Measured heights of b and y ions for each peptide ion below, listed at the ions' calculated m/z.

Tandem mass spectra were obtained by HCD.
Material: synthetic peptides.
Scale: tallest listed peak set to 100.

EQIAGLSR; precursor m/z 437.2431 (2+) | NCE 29
175.12: 6% y1
252.15: 1% y5²⁺
258.11: 21% b2
262.15: 12% y2
308.69: 2% y6²⁺
371.19: 2% b3
375.24: 6% y3
432.26: 62% y4
503.29: 100% y5
616.38: 61% y6
744.44: 1% y7

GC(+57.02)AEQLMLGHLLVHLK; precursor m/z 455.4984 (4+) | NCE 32
147.11: 24% y1
218.06: 48% b2
260.20: 32% y2
287.19: 2% y7³⁺
289.10: 33% b3
306.20: 1% y8³⁺
343.89: 2% y9³⁺
387.57: 3% y10³⁺
397.26: 36% y3
418.14: 38% b4
430.28: 61% y7²⁺
458.79: 70% y8²⁺
496.32: 26% y4
515.33: 100% y9²⁺
546.20: 31% b5
580.85: 86% y10²⁺
609.41: 41% y5
637.39: 24% y11²⁺
659.28: 15% b6
701.42: 5% y12²⁺
722.49: 50% y6
765.94: 1% y13²⁺
790.32: 2% b7
859.55: 7% y7
916.57: 28% y8
1029.66: 9% y9
1160.70: 2% y10

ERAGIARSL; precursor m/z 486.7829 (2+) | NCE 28
132.10: 4% y1
219.13: 12% y2
286.15: 12% b2
344.21: 2% y7²⁺
357.19: 3% b3
375.24: 1% y3
377.72: 30% b7²⁺
421.24: 21% b8²⁺
422.26: 100% y8²⁺
446.27: 18% y4
527.29: 8% b5
559.36: 4% y5
598.33: 8% b6
616.38: 16% y6
687.41: 40% y7

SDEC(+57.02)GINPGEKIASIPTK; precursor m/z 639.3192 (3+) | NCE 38
147.11: 24% y1
203.07: 51% b2
248.16: 22% y2
332.11: 13% b3
345.21: 100% y3
458.30: 6% y4
522.31: 2% y10²⁺
545.33: 8% y5
570.83: 35% y11²⁺
616.37: 16% y6
627.86: 13% y12²⁺
712.91: 10% y14²⁺
729.45: 13% y7
792.92: 2% y15²⁺
857.55: 7% y8
986.59: 2% y9
1043.61: 8% y10
1140.66: 15% y11
1254.71: 3% y12